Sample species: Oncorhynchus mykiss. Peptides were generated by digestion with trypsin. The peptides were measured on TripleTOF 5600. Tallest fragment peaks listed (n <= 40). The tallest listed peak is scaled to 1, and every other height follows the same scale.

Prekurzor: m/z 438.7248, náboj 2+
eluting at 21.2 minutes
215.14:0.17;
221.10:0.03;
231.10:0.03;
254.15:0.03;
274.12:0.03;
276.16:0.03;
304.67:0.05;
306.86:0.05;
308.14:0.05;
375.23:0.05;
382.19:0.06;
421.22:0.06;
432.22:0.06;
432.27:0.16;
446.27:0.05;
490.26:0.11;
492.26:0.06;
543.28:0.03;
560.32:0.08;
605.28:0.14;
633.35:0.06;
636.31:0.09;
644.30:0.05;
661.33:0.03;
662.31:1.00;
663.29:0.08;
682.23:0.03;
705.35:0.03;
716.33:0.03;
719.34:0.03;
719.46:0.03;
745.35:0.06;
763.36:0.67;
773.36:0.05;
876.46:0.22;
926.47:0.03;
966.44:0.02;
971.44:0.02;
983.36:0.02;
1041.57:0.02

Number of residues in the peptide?
It contains 8 residues.

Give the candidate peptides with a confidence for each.
ITGDDSIR 98%

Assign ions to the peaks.
215.14 (b2), 254.15 (b3-H2O), 382.19 (y7(2+)), 490.26 (y4), 605.28 (y5), 644.30 (y6-H2O), 662.31 (y6), 745.35 (y7-H2O), 763.36 (y7)

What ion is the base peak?
The peak at m/z 662.31 is the ion y6, which here means the last 6 residues (GDDSIR), charge 1+.